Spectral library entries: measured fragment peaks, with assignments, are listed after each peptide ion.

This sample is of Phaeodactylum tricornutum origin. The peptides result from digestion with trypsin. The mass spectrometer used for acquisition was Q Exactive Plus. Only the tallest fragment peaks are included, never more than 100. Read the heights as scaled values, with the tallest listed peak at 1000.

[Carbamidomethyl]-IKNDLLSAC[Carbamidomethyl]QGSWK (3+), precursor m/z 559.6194
129.102 = 1000 [y1-H2O]
940.510 = 911
615.347 = 720
728.430 = 668
213.087 = 542
175.119 = 443
596.304 = 435
118.087 = 395
136.076 = 374
147.113 = 344 [y1]
120.081 = 329
923.400 = 324 [y8]
187.072 = 322
298.653 = 317
485.275 = 311
229.119 = 305
667.340 = 282
214.155 = 281
287.099 = 280
130.086 = 259 [y1-NH3]
477.246 = 252 [y4]
226.119 = 244
307.187 = 236
765.338 = 232 [y6]
143.118 = 231 [a1]
183.113 = 230
843.459 = 230
159.092 = 228 [imm(W)]
133.043 = 206 [imm(C(cam))]
400.182 = 201
590.336 = 199
588.278 = 192 [y5-NH3]
201.124 = 191
159.076 = 189
185.092 = 184
200.139 = 174
274.102 = 172
888.497 = 164
589.339 = 164
389.251 = 162
215.139 = 159
333.192 = 158 [y2]
550.300 = 155
528.279 = 148 [b4]
371.193 = 141
157.134 = 139
389.130 = 139
326.172 = 134
641.367 = 134 [b5]
605.303 = 131 [y5]
261.157 = 128
836.364 = 126 [y7]
513.339 = 124
612.407 = 123
171.113 = 122 [b1]
220.629 = 121
131.081 = 120
511.251 = 118 [b4-NH3]
876.462 = 116
173.128 = 114
334.173 = 114
197.129 = 113
703.427 = 113
296.197 = 113
286.139 = 112
518.298 = 111
169.134 = 111
297.157 = 110
144.077 = 110
470.760 = 109
243.135 = 109
242.078 = 108
327.130 = 107
556.271 = 107
308.175 = 106
158.092 = 103
193.097 = 102
187.144 = 98
761.433 = 97
145.061 = 96
141.102 = 95 [b2-H2O^2]
184.072 = 95
1000.531 = 94
185.128 = 94
159.112 = 93
212.103 = 92
738.374 = 92
229.094 = 91
420.225 = 91 [y3]
184.107 = 90
500.285 = 90 [a4]
240.135 = 90
258.145 = 89
185.165 = 88
141.066 = 86
647.334 = 85
155.118 = 85
398.160 = 85
871.484 = 84
889.483 = 83
Match confidence: probable

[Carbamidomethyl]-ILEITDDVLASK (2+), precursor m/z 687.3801
143.118 = 1000 [a1]
256.201 = 554 [a2]
258.144 = 316
185.164 = 210 [VL-CO internal]
120.081 = 179
129.102 = 169 [y1-H2O]
322.186 = 164
1087.509 = 160
284.196 = 159 [b2]
1090.558 = 148 [y10]
213.159 = 138 [VL internal]
413.238 = 118 [b3]
136.075 = 107
175.118 = 106
418.265 = 101 [y4]
1086.507 = 100
305.182 = 93 [y3]
848.432 = 93 [y8]
215.139 = 93 [IT internal]
243.133 = 87 [LE internal]
961.517 = 80 [y9]
147.112 = 67 [y1]
986.462 = 62
98.097 = 62
303.213 = 60
234.144 = 56 [y2]
517.333 = 56 [y5]
110.071 = 56
286.138 = 54
342.201 = 53
1203.645 = 52 [y11]
673.297 = 50
985.457 = 48
211.179 = 48
102.055 = 47 [imm(E)]
197.128 = 47 [IT-H2O internal]
918.505 = 46
101.071 = 46
805.420 = 44
213.123 = 44
145.060 = 43
544.257 = 42
332.108 = 40 [TDD internal]
431.176 = 39 [TDDV internal]
1085.505 = 39
1072.548 = 38 [y10-H2O]
127.050 = 36
632.360 = 36 [y6]
239.174 = 35
216.097 = 35
786.389 = 34
159.091 = 34
747.384 = 33 [y7]
187.143 = 33 [IT-CO internal]
326.169 = 32
556.220 = 32
130.086 = 31 [y1-NH3]
917.507 = 31
804.415 = 30
655.288 = 29
201.123 = 28
984.448 = 28
1160.623 = 28
1147.606 = 27
405.208 = 27
275.080 = 27
574.233 = 27
741.370 = 26
133.043 = 26
183.148 = 26
857.422 = 26 [b7]
476.246 = 25
1031.594 = 25
159.076 = 24 [AS internal]
171.112 = 23 [b1]
199.179 = 22
244.091 = 22
204.134 = 21
173.128 = 21
832.447 = 20
368.219 = 20
445.191 = 20 [ITDD internal]
169.133 = 19
387.187 = 19
185.128 = 19 [LA internal]
230.059 = 19
228.134 = 18
200.139 = 18
929.436 = 18
213.087 = 18
173.092 = 17
345.139 = 17
645.300 = 17
233.163 = 17
199.107 = 17
229.117 = 17
495.234 = 17
494.237 = 17
158.091 = 17
768.380 = 17
Match confidence: probable

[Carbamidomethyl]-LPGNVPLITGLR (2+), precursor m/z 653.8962
769.487 = 1000 [y7]
143.117 = 884 [a1]
1136.671 = 415 [y11]
269.123 = 287 [PGN internal]
340.196 = 242
1039.619 = 221 [y10]
981.583 = 219
101.071 = 216
610.363 = 194
368.190 = 176 [PGNV internal]
120.080 = 156
175.118 = 148 [y1]
136.075 = 112
129.102 = 108
171.075 = 93
568.841 = 87 [y11^2]
198.086 = 86
439.227 = 86 [b4]
281.122 = 85
868.557 = 75 [y8]
211.143 = 73 [PL internal]
167.092 = 72
215.138 = 70 [IT internal]
98.096 = 68
352.196 = 64
155.080 = 61 [PG internal]
446.272 = 59 [y4]
213.086 = 56
538.295 = 56 [b5]
159.091 = 55
147.112 = 53
1052.623 = 52
833.511 = 49
183.148 = 48 [PL-CO internal]
216.097 = 46
672.436 = 45 [y6]
268.164 = 44 [b2]
559.355 = 42 [y5]
243.131 = 42
952.520 = 41
110.071 = 39
102.055 = 38
186.123 = 38
394.206 = 36
380.190 = 35
510.300 = 35 [a5]
323.170 = 35
351.164 = 35
594.257 = 34
493.273 = 34
240.169 = 32 [a2]
385.248 = 31 [y7^2]
560.327 = 31 [y11-NH3^2]
143.081 = 31
884.526 = 30
98.060 = 30
201.122 = 30
823.425 = 29
837.491 = 29
1119.643 = 29 [y11-NH3]
225.122 = 28
197.127 = 28 [VP internal]
297.155 = 28
130.086 = 28
752.463 = 27 [y7-NH3]
139.086 = 26
665.295 = 25
345.222 = 25 [y3]
199.179 = 25
187.107 = 25
343.159 = 24
376.147 = 24
266.123 = 24
513.312 = 24
312.151 = 24
130.064 = 22
723.451 = 22
127.086 = 21 [PG-CO internal]
204.133 = 21
251.136 = 21
674.395 = 21
310.112 = 21
465.286 = 20
171.111 = 20 [b1]
1065.607 = 20
1050.595 = 20
411.232 = 20 [a4]
173.127 = 19
183.112 = 19
186.086 = 19
229.116 = 19
126.054 = 18
170.091 = 18
693.324 = 18
241.129 = 17
242.149 = 17
288.201 = 17 [y2]
141.102 = 17
188.101 = 17
859.424 = 17
Match confidence: probable